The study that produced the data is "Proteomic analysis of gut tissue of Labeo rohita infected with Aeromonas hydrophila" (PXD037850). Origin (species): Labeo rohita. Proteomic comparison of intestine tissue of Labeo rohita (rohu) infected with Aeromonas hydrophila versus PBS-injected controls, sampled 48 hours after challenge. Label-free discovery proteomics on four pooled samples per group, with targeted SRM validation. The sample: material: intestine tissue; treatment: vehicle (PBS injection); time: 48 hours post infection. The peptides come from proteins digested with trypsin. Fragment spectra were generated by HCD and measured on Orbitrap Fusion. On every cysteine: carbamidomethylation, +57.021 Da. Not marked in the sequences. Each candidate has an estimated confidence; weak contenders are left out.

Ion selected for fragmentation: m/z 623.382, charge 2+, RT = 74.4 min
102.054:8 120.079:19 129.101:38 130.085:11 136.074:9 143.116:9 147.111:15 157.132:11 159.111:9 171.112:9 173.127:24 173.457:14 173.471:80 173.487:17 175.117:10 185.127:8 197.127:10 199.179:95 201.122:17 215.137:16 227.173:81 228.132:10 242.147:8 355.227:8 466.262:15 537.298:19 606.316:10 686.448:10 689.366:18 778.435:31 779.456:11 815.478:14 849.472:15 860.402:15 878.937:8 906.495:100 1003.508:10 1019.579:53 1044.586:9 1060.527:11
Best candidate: LLIGAGALAYGVK
Estimated confidence: 0.99
Modified residues: none | Elemental formula: C59H100N14O15 | Matched intensity: 61% | Bonds covered: 7 of 12
Marked peaks: [(129.101, "y1-H2O"), (130.085, "y1-NH3"), (136.074, "imm(Y)"), (143.116, "internal-IG-CO"), (147.111, "y1"), (157.132, "internal-AL-CO"), (171.112, "internal-IG"), (185.127, "internal-AL"), (199.179, "a2"), (227.173, "b2"), (242.147, "internal-IGA"), (355.227, "internal-LIGA"), (466.262, "y4"), (537.298, "y5"), (778.435, "y8"), (849.472, "y9"), (906.495, "y10"), (1019.579, "y11")]